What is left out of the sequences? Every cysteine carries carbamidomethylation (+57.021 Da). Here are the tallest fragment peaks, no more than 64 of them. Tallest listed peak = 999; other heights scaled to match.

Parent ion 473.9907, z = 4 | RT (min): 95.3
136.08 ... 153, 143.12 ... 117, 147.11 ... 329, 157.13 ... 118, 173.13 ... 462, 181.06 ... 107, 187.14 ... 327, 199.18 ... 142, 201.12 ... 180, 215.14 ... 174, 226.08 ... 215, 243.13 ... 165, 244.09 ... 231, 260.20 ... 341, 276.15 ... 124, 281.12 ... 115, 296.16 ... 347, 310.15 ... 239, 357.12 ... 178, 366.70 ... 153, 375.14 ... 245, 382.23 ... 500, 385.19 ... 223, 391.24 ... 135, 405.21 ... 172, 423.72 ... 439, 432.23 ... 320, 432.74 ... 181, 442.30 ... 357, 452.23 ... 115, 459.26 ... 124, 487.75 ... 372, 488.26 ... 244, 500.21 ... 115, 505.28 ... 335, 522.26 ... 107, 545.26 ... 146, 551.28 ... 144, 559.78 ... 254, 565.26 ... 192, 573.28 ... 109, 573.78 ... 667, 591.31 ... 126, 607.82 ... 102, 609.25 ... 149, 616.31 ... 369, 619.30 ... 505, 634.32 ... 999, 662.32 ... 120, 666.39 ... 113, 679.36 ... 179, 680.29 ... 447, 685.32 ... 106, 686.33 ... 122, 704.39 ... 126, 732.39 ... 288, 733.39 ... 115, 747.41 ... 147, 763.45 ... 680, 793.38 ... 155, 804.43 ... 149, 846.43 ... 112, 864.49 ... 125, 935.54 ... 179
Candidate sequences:
- NRNPHLNQN(deam)GIENMLK (0.98)
Molecular formula: C78H129N27O26S
Calculated mass: 1891.9323 Da
Precursor mass error: +0.7 ppm
Share of listed intensity explained: 51%
Bonds covered: 12 of 15
Annotated peaks:
136.08 ... 153 <unknown>, 143.12 ... 117 <unknown>, 147.11 ... 329 <y1>, 157.13 ... 118 <unknown>, 173.13 ... 462 <unknown>, 181.06 ... 107 <unknown>, 187.14 ... 327 <unknown>, 199.18 ... 142 <unknown>, 201.12 ... 180 <unknown>, 215.14 ... 174 <IE-28 internal>, 226.08 ... 215 <unknown>, 243.13 ... 165 <IE internal>, 244.09 ... 231 <QN(deam) internal>, 260.20 ... 341 <y2>, 276.15 ... 124 <unknown>, 281.12 ... 115 <unknown>, 296.16 ... 347 <unknown>, 310.15 ... 239 <b5(2+)>, 357.12 ... 178 <ENM-18 internal>, 366.70 ... 153 <b6(2+)>, 375.14 ... 245 <ENM internal>, 382.23 ... 500 <unknown>, 385.19 ... 223 <b3>, 391.24 ... 135 <y3>, 405.21 ... 172 <unknown>, 423.72 ... 439 <b7(2+)>, 432.23 ... 320 <unknown>, 432.74 ... 181 <unknown>, 442.30 ... 357 <unknown>, 452.23 ... 115 <unknown>, 459.26 ... 124 <unknown>, 487.75 ... 372 <b8(2+)>, 488.26 ... 244 <y4-17>, 500.21 ... 115 <unknown>, 505.28 ... 335 <y4>, 522.26 ... 107 <unknown>, 545.26 ... 146 <b9(2+)>, 551.28 ... 144 <unknown>, 559.78 ... 254 <unknown>, 565.26 ... 192 <b10-17(2+)>, 573.28 ... 109 <unknown>, 573.78 ... 667 <b10(2+)>, 591.31 ... 126 <a5>, 607.82 ... 102 <unknown>, 609.25 ... 149 <unknown>, 616.31 ... 369 <y5-18>, 619.30 ... 505 <b5>, 634.32 ... 999 <y5>, 662.32 ... 120 <unknown>, 666.39 ... 113 <unknown>, 679.36 ... 179 <unknown>, 680.29 ... 447 <unknown>, 685.32 ... 106 <unknown>, 686.33 ... 122 <b12-17(2+)>, 704.39 ... 126 <a6>, 732.39 ... 288 <b6>, 733.39 ... 115 <unknown>, 747.41 ... 147 <y6>, 763.45 ... 680 <unknown>, 793.38 ... 155 <unknown>, 804.43 ... 149 <y7>, 846.43 ... 112 <b7>, 864.49 ... 125 <unknown>, 935.54 ... 179 <unknown>

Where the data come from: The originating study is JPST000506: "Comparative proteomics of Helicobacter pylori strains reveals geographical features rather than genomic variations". Sample details: organism: Helicobacter pylori. Protease: trypsin.